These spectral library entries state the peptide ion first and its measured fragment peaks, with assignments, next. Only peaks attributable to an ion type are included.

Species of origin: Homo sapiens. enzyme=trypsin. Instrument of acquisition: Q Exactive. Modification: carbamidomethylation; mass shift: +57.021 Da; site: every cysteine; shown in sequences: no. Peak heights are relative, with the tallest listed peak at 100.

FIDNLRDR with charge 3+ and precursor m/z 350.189
771.38 | 7 y6-NH3;
656.35 | 3 y5-NH3;
542.30 | 4 y4-NH3;
499.26 | 3 internal DNLR;
451.25 | 43 y7 2+;
442.73 | 1 y7-NH3 2+;
429.22 | 4 y3-NH3;
394.70 | 47 y6 2+;
386.19 | 4 y6-NH3 2+;
343.16 | 1 internal IDN;
337.19 | 40 y5 2+;
328.68 | 5 y5-NH3 2+;
290.15 | 4 y2;
280.17 | 2 y4 2+;
233.16 | 15 a2;
230.08 | 3 internal DN;
229.12 | 2 internal ID;
201.12 | 2 internal ID-CO;
175.12 | 16 y1;
120.08 | 100 imm. F;
112.09 | 4 imm. R-NH3
Est. probability: 99%